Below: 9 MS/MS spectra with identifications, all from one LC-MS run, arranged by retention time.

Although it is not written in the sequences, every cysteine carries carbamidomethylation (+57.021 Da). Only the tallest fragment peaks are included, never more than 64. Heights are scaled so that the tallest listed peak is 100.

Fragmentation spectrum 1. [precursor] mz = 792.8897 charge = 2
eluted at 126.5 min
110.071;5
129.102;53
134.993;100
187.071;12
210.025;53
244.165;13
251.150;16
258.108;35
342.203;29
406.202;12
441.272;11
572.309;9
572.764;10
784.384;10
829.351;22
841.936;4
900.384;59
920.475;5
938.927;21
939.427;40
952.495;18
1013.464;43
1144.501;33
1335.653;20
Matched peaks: y4 (406.202); y8 (829.351); y9 +A (900.384); y10 +I (1013.464); y11 +M (1144.501); y11(2+) (572.764); b3 +LDI (342.203); b4 +V (441.272); b5 +M (572.309); precursor-NH3(2+) (784.384); immonium H (110.071)
Sequence: LDIVMIAGNHDSGSR (90%)
Modifications: none
Error: -4.9 ppm
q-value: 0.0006
Order not shown by the fragments: L1-I3, G8-D11, S12-R15

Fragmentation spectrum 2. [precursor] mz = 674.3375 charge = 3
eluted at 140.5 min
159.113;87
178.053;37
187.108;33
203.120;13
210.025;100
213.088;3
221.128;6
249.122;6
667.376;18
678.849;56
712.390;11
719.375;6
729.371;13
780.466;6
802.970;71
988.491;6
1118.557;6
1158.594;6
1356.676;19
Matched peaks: y9 (988.491); y11 +GL (1158.594); y13 +PT (1356.676); y13(2+) (678.849); y14(2+) +T (729.371); b2 +SV (187.108); a2 (159.113); internal-TF-CO (221.128); internal-TF (249.122)
Sequence: SVETFTPTGLEFTHGAAQK (90%)
Modifications: none
Error: +0.2 ppm
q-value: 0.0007
Order not shown by the fragments: S1-V2, E3-F5, P7-T8, G9-L10, E11-K19

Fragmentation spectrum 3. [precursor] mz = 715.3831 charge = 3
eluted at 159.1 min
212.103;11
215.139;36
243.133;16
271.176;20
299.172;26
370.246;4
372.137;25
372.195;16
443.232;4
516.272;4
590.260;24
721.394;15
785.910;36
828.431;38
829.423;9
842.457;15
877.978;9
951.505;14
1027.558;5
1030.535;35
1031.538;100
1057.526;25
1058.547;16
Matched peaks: y9 (828.431); y11 +AK (1027.558); y15(2+) (721.394); y16(2+) +E (785.910); y17(2+) +I (842.457); y18(2+) +A (877.978); y19(2+) +F (951.505); b2 +EI (243.133); b3-H2O (372.195); b4-H2O (443.232); a2 (215.139); internal-PN (212.103); internal-AIGG (299.172)
Sequence: EIFAIESVEVAKGPNSAIGGR (90%)
Modifications: none
Error: +0.1 ppm
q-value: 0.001
Order not shown by the fragments: E1-I2, S7-V10, A11-K12, G13-R21

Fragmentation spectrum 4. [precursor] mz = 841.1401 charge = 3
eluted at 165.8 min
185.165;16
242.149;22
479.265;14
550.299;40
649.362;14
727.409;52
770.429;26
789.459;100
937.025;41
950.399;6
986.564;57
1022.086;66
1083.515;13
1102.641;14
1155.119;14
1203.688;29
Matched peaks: y7 (789.459); y10 +GQK (1102.641); y11 +T (1203.688); y17(2+) (937.025); y18(2+) +V (986.564); y19(2+) +A (1022.086); y20(3+) +H (727.409); y21(2+) +E (1155.119); y21(3+) (770.429); b4 (479.265); b5 +A (550.299); b6 +V (649.362); a2 (185.165); internal-AVA (242.149)
Sequence: VIEHAVADLEKITGQKPVVTFAR (90%)
Modifications: none
Error: -3.1 ppm
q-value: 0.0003
Order not shown by the fragments: V1-I2, A7-I12, G14-K16, P17-R23

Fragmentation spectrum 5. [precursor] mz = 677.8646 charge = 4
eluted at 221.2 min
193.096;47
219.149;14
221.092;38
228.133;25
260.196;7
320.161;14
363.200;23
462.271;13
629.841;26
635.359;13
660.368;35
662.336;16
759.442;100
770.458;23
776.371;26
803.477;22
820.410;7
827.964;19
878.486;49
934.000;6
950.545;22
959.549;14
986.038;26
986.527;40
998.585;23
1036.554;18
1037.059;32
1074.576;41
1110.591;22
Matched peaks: y2 +LK (260.196); y5 +HHT (635.359); y8 +HLI (998.585); y13(2+) (770.458); y14(2+) +D (827.964); y15(2+) +T (878.486); y17(2+) +SQ (986.038); y18(2+) +T (1036.554); b3 +GLG (228.133); y16-NH3(2+) (934.000); internal-GYV (320.161); y18(2+) M+1 (1037.059)
Sequence: GLGYVFTSQTDTEVIVHLIHHTLK (85%); or other (15%)
Modifications: none
Error: -1.5 ppm
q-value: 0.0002
Order not shown by the fragments: G1-G3, Y4-F6, S8-Q9, T12-V16, H17-I19, H20-T22, L23-K24
Likely co-fragmented peptide: SKMAMLNPSDSIVDWVLK/3 at m/z 678.68, with y5 (660.368); b6 (662.336); b7 (776.371); y8 (959.549); y9 (1074.576)

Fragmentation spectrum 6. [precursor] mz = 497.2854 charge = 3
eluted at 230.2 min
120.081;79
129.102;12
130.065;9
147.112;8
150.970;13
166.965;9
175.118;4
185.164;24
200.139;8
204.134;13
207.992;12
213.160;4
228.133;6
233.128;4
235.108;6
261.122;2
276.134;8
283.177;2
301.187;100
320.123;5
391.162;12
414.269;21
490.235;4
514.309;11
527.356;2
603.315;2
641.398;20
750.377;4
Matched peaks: y1 +K (147.112); y2 +G (204.134); y3 +P (301.187); y4 +L (414.269); y5 +I (527.356); y6 +N (641.398); b2 +IV (213.160); b6 (603.315); b7 +F (750.377); y1-H2O (129.102); y3-H2O (283.177); a2 (185.164); internal-NI-CO (200.139); internal-NI (228.133); internal-FGA (276.134); internal-DFG (320.123); internal-DFGA (391.162); immonium F (120.081)
Sequence: IVDFGAFVNILPGK (99%)
Modifications: none
Error: +0.2 ppm
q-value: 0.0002
Order not shown by the fragments: I1-V2, D3-A6

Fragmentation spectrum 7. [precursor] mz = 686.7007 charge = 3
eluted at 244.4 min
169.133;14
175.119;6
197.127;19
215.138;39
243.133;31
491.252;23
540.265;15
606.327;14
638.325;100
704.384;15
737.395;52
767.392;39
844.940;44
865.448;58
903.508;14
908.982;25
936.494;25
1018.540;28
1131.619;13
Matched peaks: y1 +R (175.119); y4 +SQT (491.252); y5 +F (638.325); y6 +V (737.395); y7 +Q (865.448); y8 +A (936.494); b2 +LE (243.133); a2 (215.138); internal-PV-CO (169.133); internal-PV (197.127); internal-PVDLD (540.265)
Sequence: LEPVDLDLNLAQVFSQTR (90%)
Modifications: none
Error: +0.5 ppm
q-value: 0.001
Order not shown by the fragments: L1-E2, P3-L10, S15-T17

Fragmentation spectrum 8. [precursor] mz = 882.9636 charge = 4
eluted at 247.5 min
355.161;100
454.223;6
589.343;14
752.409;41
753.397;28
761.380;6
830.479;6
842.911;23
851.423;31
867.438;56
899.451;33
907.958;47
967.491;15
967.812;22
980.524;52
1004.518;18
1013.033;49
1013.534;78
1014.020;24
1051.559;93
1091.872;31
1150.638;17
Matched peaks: y5 (589.343); y6 +Y (752.409); y7 +D (867.438); y8 +L (980.524); y9 +A (1051.559); y10 +V (1150.638); b16(2+) (851.423); b17(2+) +L (907.958); b19(2+) +PI (1013.033); b10-H2O (1013.534); b15-NH3(2+) (761.380); b16-NH3(2+) (842.911); b17-NH3(2+) (899.451); b19-NH3(2+) (1004.518); internal-PEQ (355.161)
Sequence: QQHAIEVAPGDGHVVYLPIPEQVALDYGLLMR (90%)
Modifications: none
Error: +0.5 ppm
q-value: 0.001
Order not shown by the fragments: Q1-Y16, P18-I19, P20-Q22, G28-R32

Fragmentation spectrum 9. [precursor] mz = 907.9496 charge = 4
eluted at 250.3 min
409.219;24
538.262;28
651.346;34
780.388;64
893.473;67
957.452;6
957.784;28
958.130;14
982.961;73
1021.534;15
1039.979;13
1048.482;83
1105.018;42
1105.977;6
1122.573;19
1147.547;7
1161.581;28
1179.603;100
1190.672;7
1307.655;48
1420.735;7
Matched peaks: y3 +YAR (409.219); y4 +E (538.262); y5 +I (651.346); y6 +E (780.388); y7 +L (893.473); y8 +Q (1021.534); y9 +T (1122.573); y10 +G (1179.603); y11 +Q (1307.655); y12 +L (1420.735); b10 (1147.547); b17(2+) (982.961); b18(2+) +M (1048.482); b19(2+) +I (1105.018); b20(2+) +L (1161.581); b18-NH3(2+) (1039.979)
Sequence: IENPHLWDAAMKEEATQMILQGTQLEIEYAR (90%)
Modifications: none
Error: -0.2 ppm
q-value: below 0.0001
Order not shown by the fragments: I1-A10, M11-Q17, Y29-R31

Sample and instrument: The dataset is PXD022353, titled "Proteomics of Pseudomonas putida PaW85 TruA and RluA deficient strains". This one is from Pseudomonas putida KT2440. Sample details: strain: PaW85 (KT2440 isogenic); material: whole cells; genotype: truA deletion; medium: M9 glucose + casamino acids; time: mid-log phase. Digestion: trypsin. For these measurements the instrument was LTQ Orbitrap XL.